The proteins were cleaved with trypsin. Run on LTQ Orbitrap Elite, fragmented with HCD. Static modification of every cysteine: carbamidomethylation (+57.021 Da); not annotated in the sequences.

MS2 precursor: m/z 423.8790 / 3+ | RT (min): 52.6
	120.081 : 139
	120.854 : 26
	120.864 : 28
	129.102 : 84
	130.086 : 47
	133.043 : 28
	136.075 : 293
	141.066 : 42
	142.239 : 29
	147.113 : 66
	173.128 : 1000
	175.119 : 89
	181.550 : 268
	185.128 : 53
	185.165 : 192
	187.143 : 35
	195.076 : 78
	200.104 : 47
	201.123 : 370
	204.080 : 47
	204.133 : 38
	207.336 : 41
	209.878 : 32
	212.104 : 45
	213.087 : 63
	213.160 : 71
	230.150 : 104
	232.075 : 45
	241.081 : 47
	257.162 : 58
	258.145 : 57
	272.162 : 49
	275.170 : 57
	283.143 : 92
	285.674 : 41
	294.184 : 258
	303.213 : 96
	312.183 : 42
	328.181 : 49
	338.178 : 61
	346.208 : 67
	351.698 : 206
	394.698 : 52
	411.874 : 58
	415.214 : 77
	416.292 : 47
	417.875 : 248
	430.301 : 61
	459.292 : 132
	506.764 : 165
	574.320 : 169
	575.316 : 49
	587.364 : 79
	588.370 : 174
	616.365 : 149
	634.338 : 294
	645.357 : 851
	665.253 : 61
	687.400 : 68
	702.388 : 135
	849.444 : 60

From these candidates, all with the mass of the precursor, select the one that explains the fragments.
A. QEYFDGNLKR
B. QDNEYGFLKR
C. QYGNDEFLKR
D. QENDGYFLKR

Answer: A, QEYFDGNLKR. Matched b and y ion counts: 7 for A, 3 for B, 3 for C and 4 for D.

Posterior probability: 99%
Fragment assignments: {"imm(F)": 120.081, "imm(Y)": 136.075, "y(1)": 175.119, "b(2)-NH3": 241.081, "y(4)-NH3++": 257.162, "y(5)-NH3++": 285.674, "y(5)++": 294.184, "y(2)": 303.213, "y(8)+++": 338.178, "y(6)++": 351.698, "precursor-H2O+++": 417.875, "y(8)++": 506.764, "y(5)": 587.364, "b(5)-H2O": 665.253, "y(6)": 702.388}